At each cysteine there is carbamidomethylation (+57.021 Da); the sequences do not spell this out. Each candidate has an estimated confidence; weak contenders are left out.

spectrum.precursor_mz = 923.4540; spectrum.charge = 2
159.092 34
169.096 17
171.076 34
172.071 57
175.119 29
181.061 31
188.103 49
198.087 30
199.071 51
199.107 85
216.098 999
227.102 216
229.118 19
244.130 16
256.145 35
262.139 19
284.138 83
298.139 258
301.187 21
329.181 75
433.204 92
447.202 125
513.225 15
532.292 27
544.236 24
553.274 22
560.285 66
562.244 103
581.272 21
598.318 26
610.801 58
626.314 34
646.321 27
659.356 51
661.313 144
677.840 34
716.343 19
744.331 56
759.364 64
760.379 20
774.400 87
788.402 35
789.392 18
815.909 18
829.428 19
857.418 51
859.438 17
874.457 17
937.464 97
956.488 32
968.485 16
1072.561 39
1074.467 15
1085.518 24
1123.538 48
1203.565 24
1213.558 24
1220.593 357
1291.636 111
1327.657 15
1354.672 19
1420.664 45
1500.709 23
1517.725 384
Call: TNIPEAPWYIVEGNDK (0.99)
Elemental formula: C84H124N20O27 | Matched intensity: 89% | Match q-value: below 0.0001 | Source protein: NDP-polyphosphate phosphotransferase 1 (SPO0224, Q5LX16) | Residues whose order the peaks leave open: T1-N2, G13-N14, D15-K16
Peak identities: 159.09: Imm-W, 169.10: internal AP, 172.07: internal GN, 188.10: a2, 198.09: b2-H2O, 199.07: b2-NH3, 199.11: internal PE-CO, 216.10: b2, 227.10: internal PE, 229.12: internal VE, 244.13: y2-H2O, 256.15: internal PW-CO, 262.14: y2, 284.14: internal PW, 298.14: internal PEA, 301.19: a3, 329.18: b3, 433.20: y4, 447.20: internal PWY, 544.24: y5-H2O, 553.27: y9-H2O^2, 560.29: internal PWYI, 562.24: y5, 581.27: internal PEAPW, 598.32: a6, 610.80: y10^2, 626.31: b6, 646.32: y11^2, 659.36: internal PWYIV, 661.31: y6, 744.33: internal PEAPWY, 759.36: y13^2, 774.40: y7, 788.40: internal PWYIVE, 815.91: y14^2, 937.46: y8, 1123.54: y9, 1203.57: y10-NH3, 1220.59: y10, 1291.64: y11, 1420.66: y12, 1500.71: y13-NH3, 1517.73: y13

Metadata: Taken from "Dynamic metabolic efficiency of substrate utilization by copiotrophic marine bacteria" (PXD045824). The study's record names Alteromonas macleodii and Ruegeria pomeroyi DSS-3. Recorded for this sample: strain: DSS-3; material: cells; medium: acetate. Proteins were digested with trypsin. Measured on Orbitrap Fusion.